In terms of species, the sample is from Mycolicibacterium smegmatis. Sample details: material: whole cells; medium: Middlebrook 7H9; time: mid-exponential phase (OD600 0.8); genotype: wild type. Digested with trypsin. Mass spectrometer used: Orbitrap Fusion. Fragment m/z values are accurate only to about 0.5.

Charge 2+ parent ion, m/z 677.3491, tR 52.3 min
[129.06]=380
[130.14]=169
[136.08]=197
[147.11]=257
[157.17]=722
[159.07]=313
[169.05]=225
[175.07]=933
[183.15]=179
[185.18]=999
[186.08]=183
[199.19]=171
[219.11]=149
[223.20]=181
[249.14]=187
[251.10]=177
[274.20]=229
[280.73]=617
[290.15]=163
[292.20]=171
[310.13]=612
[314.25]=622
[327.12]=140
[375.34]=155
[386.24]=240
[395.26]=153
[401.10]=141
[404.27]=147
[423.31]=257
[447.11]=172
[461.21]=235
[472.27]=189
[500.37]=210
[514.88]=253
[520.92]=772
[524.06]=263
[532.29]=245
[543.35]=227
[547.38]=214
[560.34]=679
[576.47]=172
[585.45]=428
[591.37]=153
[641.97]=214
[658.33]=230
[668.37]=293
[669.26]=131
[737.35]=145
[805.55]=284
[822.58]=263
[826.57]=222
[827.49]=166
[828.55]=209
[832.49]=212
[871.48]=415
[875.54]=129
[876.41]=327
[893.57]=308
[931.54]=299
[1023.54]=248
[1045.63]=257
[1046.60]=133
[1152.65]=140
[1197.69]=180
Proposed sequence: ALEFAFDAASRR, probability 99%
Backbone bonds with an ion: 8 of 11 | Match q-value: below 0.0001 | Order taken from the database: F6-D7, A8-S10
Interpreted peaks: 157.17 [a2 or y1-H2O]; 175.07 [y1]; 185.18 [b2]; 314.25 [b3]; 461.21 [b4]; 472.27 [y4-NH3]; 520.92 [y9++]; 532.29 [b5]; 543.35 [y5-NH3]; 560.34 [y5]; 585.45 [y10++]; 641.97 [y11++]; 658.33 [y6-NH3]; 668.37 [prec-H2O++]; 822.58 [y7]; 875.54 [y8-H2O]; 893.57 [y8]; 1023.54 [b10]